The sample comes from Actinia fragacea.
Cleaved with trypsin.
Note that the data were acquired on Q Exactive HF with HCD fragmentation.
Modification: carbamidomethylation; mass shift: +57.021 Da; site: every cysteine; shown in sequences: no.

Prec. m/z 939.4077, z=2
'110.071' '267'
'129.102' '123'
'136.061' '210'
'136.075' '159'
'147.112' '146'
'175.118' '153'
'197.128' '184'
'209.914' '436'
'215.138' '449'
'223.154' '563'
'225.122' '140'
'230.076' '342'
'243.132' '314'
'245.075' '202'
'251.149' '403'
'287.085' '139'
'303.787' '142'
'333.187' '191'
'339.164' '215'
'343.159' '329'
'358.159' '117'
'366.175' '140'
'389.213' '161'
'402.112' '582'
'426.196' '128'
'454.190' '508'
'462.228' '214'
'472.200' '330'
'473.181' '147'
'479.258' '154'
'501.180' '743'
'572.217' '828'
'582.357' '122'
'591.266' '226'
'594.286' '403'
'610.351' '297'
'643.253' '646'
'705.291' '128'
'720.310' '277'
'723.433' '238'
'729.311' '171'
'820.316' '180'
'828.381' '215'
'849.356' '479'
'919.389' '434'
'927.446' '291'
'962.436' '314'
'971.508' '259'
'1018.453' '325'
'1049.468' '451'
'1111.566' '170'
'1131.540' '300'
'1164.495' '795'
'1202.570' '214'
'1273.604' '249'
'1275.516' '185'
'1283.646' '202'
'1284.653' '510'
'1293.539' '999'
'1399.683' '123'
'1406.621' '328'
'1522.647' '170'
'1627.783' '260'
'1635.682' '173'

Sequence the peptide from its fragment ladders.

Taking the precursor at m/z 939.4077 with its charge of 2+, we get a neutral mass of 1876.801 Da.

y series | from C-terminus | start H2O + H+ (19.018):
y1 175.118: +156.100 = R
y3 333.187: +158.069 = a gap that could be A + S, or G + T
y4 462.228: +129.041 = E
y5 591.266: +129.038 = E
y6 720.310: +129.044 = E
y7 849.356: +129.046 = E
y8 962.436: +113.080 = L/I
y9 1049.468: +87.032 = S
y10 1164.495: +115.027 = D
y11 1293.539: +129.044 = E
y12 1406.621: +113.082 = L/I
y14 1635.682: +229.061 = a gap that could be D + N
Gap between the last y ion and the whole peptide (MH+): 242.13 = a gap that could be E + L/I, or K + N

The b series is read from the N-terminus and starts from a proton (1.007):
b2 243.132: +242.125 = a gap that could be E + L/I, or K + N
b4 472.200: +229.068 = a gap that could be D + N

Putting the steps together: <242.125><229.068>LEDSLEEEE<158.069>R. This is not a full sequence. Each L may be isoleucine.

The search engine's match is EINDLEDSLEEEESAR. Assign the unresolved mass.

EI weighs 242.127, for the gap of 242.125.
ND weighs 229.070, for the gap of 229.068.
SA weighs 158.069, for the gap of 158.069.
The whole peptide comes to 1876.817 Da, against 1876.801 measured.

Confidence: 90%
Fragment annotation:
175.118 y1
333.187 y3
462.228 y4
591.266 y5
720.310 y6
849.356 y7
962.436 y8
1049.468 y9
1164.495 y10
1293.539 y11
1406.621 y12
1635.682 y14
243.132 b2
472.200 b4
1275.516 y11-H2O
225.122 b2-H2O
339.164 b3-H2O
454.190 b4-H2O
215.138 a2
343.159 internal IND
358.159 internal DLE
473.181 internal DLED